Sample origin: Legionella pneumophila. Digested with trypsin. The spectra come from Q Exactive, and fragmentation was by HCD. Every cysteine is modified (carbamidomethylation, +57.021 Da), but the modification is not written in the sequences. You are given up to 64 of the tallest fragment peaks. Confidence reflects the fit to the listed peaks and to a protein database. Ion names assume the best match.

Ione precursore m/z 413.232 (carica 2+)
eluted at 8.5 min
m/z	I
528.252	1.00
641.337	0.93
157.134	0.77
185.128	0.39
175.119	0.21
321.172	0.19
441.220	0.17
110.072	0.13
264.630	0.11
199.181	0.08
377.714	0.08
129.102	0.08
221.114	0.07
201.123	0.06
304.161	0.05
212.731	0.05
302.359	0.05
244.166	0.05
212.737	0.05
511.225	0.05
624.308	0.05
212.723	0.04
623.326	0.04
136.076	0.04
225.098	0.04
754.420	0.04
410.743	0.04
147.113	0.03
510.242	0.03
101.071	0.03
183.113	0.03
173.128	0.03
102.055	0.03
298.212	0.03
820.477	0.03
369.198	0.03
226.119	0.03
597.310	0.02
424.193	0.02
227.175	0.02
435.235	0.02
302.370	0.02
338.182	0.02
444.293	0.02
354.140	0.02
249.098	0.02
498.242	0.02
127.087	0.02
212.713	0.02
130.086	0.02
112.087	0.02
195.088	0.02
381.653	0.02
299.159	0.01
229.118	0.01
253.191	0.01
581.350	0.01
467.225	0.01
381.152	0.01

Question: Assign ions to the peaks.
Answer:
- immonium E, 102.055
- immonium H, 110.072
- immonium R-NH3, 112.087
- a(2), 157.134
- int. IS-CO, 173.128
- y(1), 175.119
- int. IS-H2O, 183.113
- b(2), 185.128
- int. LI-CO, 199.181
- int. IS, 201.123
- int. SH, 225.098
- int. LI, 227.175
- y(4)(2+), 264.630
- b(3), 298.212
- y(2), 304.161
- y(5)(2+), 321.172
- int. ISH, 338.182
- int. SHE, 354.140
- y(6)-NH3(2+), 369.198
- y(6)(2+), 377.714
- y(3)-NH3, 424.193
- y(3), 441.220
- int. ISHE, 467.225
- y(4)-H2O, 510.242
- y(4)-NH3, 511.225
- y(4), 528.252
- y(5)-H2O, 623.326
- y(5)-NH3, 624.308
- y(5), 641.337
- y(6), 754.420

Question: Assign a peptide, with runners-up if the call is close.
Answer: ALISHER [0.99]

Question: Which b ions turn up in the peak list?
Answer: b2 and b3.

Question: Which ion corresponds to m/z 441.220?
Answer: The ion observed at m/z 441.220 is y(3). It represents the last 3 residues (HER), charge 1+.

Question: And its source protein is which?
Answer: Two component histidine kinase, GGDEF domain protein/EAL domain protein (csrD, A0A378K697), residues 322 to 328 (other genes whose proteins hold it: 5).

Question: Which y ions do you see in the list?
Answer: y1, y2, y3, y4, y5 and y6.